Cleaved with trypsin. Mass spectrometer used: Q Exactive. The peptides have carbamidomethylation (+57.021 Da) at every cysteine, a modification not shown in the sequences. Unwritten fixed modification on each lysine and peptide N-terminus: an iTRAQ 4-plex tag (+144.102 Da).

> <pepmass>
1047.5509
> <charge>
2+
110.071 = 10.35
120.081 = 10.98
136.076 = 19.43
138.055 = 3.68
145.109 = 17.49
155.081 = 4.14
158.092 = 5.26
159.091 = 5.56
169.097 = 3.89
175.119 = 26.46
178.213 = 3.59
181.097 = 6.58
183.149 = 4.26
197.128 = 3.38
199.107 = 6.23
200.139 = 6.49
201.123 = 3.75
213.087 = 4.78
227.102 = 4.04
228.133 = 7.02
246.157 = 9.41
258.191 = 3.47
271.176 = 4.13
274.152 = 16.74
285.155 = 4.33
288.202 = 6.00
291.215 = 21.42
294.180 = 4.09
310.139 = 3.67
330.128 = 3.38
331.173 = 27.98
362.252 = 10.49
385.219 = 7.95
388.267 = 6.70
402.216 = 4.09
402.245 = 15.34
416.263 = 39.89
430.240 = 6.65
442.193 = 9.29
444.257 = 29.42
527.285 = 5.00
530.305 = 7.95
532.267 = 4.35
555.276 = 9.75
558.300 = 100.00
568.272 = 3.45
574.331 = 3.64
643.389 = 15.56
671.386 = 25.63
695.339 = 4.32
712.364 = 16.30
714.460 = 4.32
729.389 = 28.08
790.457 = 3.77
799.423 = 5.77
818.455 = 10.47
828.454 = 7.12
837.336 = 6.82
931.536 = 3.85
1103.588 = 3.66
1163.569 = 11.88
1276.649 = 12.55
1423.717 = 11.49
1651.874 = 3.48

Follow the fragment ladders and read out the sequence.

Precursor (2+) at m/z 1047.5509: neutral mass 2093.087 Da.

y ladder as read from the C-terminus, with water plus a proton (19.018) as the base:
y1 175.119: +156.101 = R
y2 288.202: +113.083 = L/I
y3 402.245: +114.043 = N
y 729.389: +327.144 = unidentified residues
y 828.454: +99.065 = V
y 1163.569: +335.115 = unidentified residues
y 1276.649: +113.080 = L/I
y 1423.717: +147.068 = F
From the final y ion to the whole peptide (MH+): 670.38 = unidentified residues

Starting from a proton (1.007), the b series reads from the N-terminus:
b1 274.152: +273.145 = E with the terminal +144.10
b2 331.173: +57.021 = G
b3 444.257: +113.084 = L/I
b4 558.300: +114.043 = N
b5 671.386: +113.086 = L/I
b6 818.455: +147.069 = F
b7 931.536: +113.081 = L/I
b9 1103.588: +172.052 = a gap consistent with D + G

The complement of y 828.454 lies 163.06 from b 1103.588: Y

So far the sequence reads EGLNLFL<gap 172.052>YV<gap 327.144>NLR, with masses in place of the unread parts. Mass does not tell L from I, so L stands for either.

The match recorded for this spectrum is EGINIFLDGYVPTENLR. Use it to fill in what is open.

The gap of 172.052 is DG, calculated 172.048.
The gap of 327.144 is PTE, calculated 327.143.
The peptide's calculated mass is 2093.092 Da.

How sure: near certain
Identified fragments:
immonium F 120.081
immonium Y 136.076
intact tag 145.109
y1-NH3+ 158.092
y1+ 175.119
int. PT-H2O 181.097
int. VP 197.128
int. PT 199.107
int. IN-CO 200.139
int. IN 228.133
a1+ 246.157
y2-NH3+ 271.176
b1+ 274.152
int. GIN 285.155
y2+ 288.202
b2+ 331.173
y3-NH3+ 385.219
y3+ 402.245
a3+ 416.263
int. PTEN 442.193
b3+ 444.257
a4+ 530.305
int. PTENL 555.276
b4+ 558.300
a5+ 643.389
b5+ 671.386
y12++ 712.364
y6+ 729.389
a6+ 790.457
b6+ 818.455
y7+ 828.454
b7+ 931.536
b9+ 1103.588
y10+ 1163.569
y11+ 1276.649
y12+ 1423.717